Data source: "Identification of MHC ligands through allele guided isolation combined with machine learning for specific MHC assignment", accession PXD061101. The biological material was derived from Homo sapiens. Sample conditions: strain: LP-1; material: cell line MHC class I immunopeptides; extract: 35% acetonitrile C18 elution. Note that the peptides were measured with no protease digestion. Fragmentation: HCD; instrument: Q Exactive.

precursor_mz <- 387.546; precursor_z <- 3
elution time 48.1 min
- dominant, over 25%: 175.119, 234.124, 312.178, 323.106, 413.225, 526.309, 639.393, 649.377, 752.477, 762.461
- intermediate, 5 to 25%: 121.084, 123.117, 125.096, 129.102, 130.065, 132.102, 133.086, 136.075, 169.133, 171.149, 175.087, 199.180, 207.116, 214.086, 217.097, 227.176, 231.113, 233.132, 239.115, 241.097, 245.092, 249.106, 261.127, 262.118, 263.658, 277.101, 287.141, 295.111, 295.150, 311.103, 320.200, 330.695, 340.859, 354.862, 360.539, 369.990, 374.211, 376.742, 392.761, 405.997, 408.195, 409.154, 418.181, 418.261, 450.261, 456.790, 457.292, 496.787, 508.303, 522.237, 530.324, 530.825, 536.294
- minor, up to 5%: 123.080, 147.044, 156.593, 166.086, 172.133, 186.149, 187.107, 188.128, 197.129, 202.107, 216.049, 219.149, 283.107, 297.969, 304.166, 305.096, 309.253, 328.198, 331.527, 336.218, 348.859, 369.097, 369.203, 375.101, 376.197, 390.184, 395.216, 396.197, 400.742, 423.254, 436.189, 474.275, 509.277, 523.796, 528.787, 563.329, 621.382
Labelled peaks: 156.593 is y2^2; 175.119 is y1; 199.180 is int LI-28; 207.116 is y3^2; 227.176 is int LI; 233.132 is int M[Oxidation]L-28; 234.124 is a2; 239.115 is int TH; 245.092 is b2-17; 261.127 is int M[Oxidation]L; 262.118 is b2; 263.658 is y4^2; 295.111 is int FM[Oxidation]; 295.150 is y2-17; 312.178 is y2; 320.200 is y5^2; 374.211 is int M[Oxidation]LI; 376.742 is y6^2; 395.216 is y3-18; 396.197 is y3-17; 408.195 is int FM[Oxidation]L; 409.154 is b3; 413.225 is y3; 418.261 is y7-64^2; 450.261 is y7^2; 508.303 is y4-18; 522.237 is b4; 523.796 is y8^2; 526.309 is y4; 621.382 is y5-18; 639.393 is y5; 752.477 is y6
Best match: NFM[Oxidation]LIITHR
Confidence in the match: confident
Mods: oxidation on M3
Theoretical neutral mass: 1159.6172 Da
Intensity explained: 52%
Backbone bonds with an ion: 8 of 8
From protein: FAS-associated factor 1 (FAF1, Q9UNN5)
Protein positions: 193-201
Species: Homo sapiens
Order not fixed by the main ion series: none